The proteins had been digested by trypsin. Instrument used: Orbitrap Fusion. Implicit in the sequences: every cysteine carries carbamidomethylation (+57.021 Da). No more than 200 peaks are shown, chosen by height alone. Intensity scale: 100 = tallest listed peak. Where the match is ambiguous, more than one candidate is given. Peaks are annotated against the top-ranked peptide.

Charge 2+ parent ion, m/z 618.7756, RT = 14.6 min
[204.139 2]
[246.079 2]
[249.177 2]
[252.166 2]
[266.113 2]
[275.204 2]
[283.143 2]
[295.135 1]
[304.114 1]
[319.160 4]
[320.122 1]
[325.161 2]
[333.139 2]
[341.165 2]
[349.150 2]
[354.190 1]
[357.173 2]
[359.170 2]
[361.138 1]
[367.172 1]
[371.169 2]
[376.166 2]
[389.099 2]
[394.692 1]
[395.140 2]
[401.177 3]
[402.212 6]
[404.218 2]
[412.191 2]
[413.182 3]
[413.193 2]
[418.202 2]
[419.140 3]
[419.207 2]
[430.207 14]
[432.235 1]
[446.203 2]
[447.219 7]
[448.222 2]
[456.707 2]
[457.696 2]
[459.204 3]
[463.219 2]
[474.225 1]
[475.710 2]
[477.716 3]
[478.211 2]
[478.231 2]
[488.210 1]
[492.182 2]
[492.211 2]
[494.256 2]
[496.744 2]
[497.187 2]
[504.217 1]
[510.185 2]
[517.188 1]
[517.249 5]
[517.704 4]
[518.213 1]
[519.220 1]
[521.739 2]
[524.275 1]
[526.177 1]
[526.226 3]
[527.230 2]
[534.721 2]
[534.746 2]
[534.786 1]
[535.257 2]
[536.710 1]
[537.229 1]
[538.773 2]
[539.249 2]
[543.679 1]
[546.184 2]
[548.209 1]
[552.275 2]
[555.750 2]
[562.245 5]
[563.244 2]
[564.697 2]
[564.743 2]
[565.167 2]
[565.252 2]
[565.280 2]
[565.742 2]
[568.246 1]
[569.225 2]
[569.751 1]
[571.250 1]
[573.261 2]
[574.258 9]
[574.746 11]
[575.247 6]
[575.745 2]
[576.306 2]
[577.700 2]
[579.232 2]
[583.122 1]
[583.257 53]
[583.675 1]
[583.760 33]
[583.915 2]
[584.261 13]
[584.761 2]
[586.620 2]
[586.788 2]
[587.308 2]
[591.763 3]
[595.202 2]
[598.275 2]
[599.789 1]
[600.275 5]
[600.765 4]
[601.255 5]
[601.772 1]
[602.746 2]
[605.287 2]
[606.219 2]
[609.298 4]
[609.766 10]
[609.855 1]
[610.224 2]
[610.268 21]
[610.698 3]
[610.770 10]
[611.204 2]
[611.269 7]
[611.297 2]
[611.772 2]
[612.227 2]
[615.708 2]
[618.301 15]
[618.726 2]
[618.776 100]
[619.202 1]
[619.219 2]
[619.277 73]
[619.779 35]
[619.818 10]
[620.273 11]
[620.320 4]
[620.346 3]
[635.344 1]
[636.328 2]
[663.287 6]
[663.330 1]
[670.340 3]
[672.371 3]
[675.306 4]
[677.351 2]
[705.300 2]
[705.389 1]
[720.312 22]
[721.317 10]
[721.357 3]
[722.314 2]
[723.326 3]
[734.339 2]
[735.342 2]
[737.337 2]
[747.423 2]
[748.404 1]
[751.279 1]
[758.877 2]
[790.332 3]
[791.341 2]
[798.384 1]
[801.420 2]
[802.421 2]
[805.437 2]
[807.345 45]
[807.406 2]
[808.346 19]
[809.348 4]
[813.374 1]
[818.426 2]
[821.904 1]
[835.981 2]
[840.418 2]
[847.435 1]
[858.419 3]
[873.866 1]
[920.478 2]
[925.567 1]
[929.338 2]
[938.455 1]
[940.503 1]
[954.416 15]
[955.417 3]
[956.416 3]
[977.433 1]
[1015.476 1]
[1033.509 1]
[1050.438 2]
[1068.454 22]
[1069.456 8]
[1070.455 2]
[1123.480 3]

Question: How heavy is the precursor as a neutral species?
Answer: The value is 1235.537 Da, the product of (m/z − 1.00728) and 2.

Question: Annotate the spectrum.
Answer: 266.11 b3-NH3 | 283.14 b3 | 319.16 y3 | 349.15 NFS internal | 359.17 PNF internal | 402.21 a4 | 412.19 b4-H2O | 413.18 b4-NH3 | 430.21 b4 | 446.20 PNFS internal | 447.22 y4 | 448.22 y4 M+1 | 477.72 y9++ | 562.25 y5 | 563.24 y5 M+1 | 574.26 b6 | 574.75 y11-NH3++ | 575.25 y11-NH3++ M+1 | 575.75 y11-NH3++ M+2 | 583.26 y11++ | 583.76 y11++ M+1 | 584.26 y11++ M+2 | 584.76 y11++ M+3 | 609.77 parent-H2O++ | 610.27 parent-NH3++ | 610.77 parent-NH3++ M+1 | 611.27 parent-NH3++ M+2 | 611.77 parent-NH3++ M+3 | 618.78 parent++ | 619.28 parent++ M+1 | 619.78 parent++ M+2 | 663.29 y6 | 675.31 b7 | 720.31 y7 | 721.32 y7 M+1 | 722.31 y7 M+2 | 790.33 b8 | 791.34 b8 M+1 | 807.35 y8 | 808.35 y8 M+1 | 809.35 y8 M+2 | 954.42 y9 | 955.42 y9 M+1 | 956.42 y9 M+2 | 1050.44 y10-H2O | 1068.45 y10 | 1069.46 y10 M+1 | 1070.46 y10 M+2

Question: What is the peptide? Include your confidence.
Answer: APNFSGTDQDGK, secure

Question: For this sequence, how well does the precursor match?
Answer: We calculate m/z 618.7782, so the error is -4.2 ppm.

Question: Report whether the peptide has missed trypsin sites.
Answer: It has none.